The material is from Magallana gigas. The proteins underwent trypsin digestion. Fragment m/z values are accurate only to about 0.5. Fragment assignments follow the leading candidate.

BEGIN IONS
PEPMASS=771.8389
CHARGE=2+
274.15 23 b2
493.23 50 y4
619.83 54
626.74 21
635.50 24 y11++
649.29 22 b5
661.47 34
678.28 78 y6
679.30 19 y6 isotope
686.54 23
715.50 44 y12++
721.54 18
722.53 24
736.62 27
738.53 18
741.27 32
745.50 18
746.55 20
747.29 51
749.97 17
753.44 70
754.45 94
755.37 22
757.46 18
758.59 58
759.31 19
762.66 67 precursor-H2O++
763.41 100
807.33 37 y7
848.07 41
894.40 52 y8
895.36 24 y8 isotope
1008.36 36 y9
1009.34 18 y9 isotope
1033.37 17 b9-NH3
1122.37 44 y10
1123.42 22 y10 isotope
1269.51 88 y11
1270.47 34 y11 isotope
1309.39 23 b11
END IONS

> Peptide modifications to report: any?
Yes. To report: carbamidomethylation on C2 and carbamidomethylation on C10.

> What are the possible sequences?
{"LC[+57.0215]FNNSEGQC[+57.0215]VSK": "99%"}